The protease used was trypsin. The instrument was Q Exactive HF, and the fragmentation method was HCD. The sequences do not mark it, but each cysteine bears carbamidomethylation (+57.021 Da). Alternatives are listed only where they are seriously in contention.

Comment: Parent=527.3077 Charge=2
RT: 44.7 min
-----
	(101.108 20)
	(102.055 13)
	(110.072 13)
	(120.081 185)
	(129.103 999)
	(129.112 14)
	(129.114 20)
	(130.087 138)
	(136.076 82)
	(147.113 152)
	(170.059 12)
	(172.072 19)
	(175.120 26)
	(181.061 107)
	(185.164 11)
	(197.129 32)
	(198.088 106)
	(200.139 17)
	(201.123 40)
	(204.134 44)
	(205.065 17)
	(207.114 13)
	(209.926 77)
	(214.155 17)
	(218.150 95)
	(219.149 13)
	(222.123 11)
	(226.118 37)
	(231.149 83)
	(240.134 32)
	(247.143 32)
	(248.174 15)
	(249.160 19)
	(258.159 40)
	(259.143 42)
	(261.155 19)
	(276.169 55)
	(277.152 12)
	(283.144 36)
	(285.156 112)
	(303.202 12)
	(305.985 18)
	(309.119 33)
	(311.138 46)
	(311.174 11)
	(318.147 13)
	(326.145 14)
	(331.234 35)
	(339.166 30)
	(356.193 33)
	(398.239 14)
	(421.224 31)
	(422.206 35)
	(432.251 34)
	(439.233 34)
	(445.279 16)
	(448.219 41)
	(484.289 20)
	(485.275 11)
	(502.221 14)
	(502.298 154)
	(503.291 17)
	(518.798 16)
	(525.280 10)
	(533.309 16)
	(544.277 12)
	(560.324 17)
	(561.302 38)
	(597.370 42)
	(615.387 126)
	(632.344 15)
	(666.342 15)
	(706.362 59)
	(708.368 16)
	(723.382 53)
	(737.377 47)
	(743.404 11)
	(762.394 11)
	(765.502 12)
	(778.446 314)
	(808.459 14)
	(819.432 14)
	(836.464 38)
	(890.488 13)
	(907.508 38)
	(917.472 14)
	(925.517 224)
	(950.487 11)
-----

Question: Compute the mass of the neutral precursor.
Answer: Taking the proton mass 1.00728 off the m/z and then multiplying by 2 gives 1052.601 Da.

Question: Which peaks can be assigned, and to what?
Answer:
  147.113 y1 +K
  218.150 y2 +A
  331.234 y3 +L
  445.279 y4 +N
  502.298 y5 +G
  615.387 y6 +I
  778.446 y7 +Y
  925.517 y8 +F
  276.169 b2 +KF
  439.233 b3 +Y
  723.382 b6 +IGN
  836.464 b7 +L
  907.508 b8 +A
  129.103 y1-H2O
  130.087 y1-NH3
  200.139 y2-H2O
  201.123 y2-NH3
  485.275 y5-NH3
  258.159 b2-H2O
  259.143 b2-NH3
  421.224 b3-H2O
  422.206 b3-NH3
  706.362 b6-NH3
  819.432 b7-NH3
  890.488 b8-NH3
  101.108 a1
  248.174 a2
  518.798 parent-NH3²⁺
  172.072 GN internal
  249.160 YI-CO internal
  277.152 YI internal
  283.144 FY-CO internal
  285.156 IGN internal
  311.138 FY internal
  356.193 GNLA internal
  398.239 IGNL internal
  448.219 YIGN internal
  120.081 imm. F
  136.076 imm. Y

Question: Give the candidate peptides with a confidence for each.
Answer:
1) KFYIGNLAK, 99%

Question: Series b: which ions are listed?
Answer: b2, b3, b6, b7 and b8.

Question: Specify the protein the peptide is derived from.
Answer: Anaerobic ribonucleoside triphosphate reductase (nrdD, Q18CJ6), residues 251 to 259.

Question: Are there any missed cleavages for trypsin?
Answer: Missed cleavage count: 1; located after K1.